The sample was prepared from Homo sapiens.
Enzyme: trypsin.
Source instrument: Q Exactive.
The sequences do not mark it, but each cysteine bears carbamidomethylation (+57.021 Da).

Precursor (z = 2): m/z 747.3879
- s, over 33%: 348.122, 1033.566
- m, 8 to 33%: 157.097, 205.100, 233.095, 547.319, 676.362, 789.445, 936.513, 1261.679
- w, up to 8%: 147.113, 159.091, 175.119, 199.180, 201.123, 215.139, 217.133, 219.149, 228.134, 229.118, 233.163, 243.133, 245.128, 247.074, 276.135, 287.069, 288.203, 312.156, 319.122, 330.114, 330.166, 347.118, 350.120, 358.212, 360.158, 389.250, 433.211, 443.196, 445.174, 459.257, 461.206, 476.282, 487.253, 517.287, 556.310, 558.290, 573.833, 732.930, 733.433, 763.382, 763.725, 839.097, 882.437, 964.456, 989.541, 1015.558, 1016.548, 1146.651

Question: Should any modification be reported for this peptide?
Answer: Negative.

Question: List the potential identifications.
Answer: TMDLPFLEASTLR 99%

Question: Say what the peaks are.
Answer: y(1) +R 175.119 | y(2) +L 288.203 | y(3) +T 389.250 | y(4) +S 476.282 | y(5) +A 547.319 | y(6) +E 676.362 | y(7) +L 789.445 | y(8) +F 936.513 | y(9) +P 1033.566 | y(9) 2+ 517.287 | y(10) +L 1146.651 | y(10) 2+ 573.833 | y(11) +D 1261.679 | b(2) +TM 233.095 | b(3) +D 348.122 | b(4) +L 461.206 | y(4)-NH3 459.257 | y(9)-H2O 1015.558 | y(9)-NH3 1016.548 | b(3)-H2O 330.114 | b(4)-H2O 443.196 | a(2) 205.100 | a(4) 433.211 | internal DL-CO 201.123 | internal TL 215.139 | internal PF-CO 217.133 | internal DL 229.118 | internal LE 243.133 | internal PF 245.128 | internal MD 247.074 | internal LPF 358.212 | internal MDL 360.158 | internal PFLE 487.253 | internal PFLEA 558.290

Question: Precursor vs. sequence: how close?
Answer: The expected m/z is 747.3871, making the error +1.1 ppm.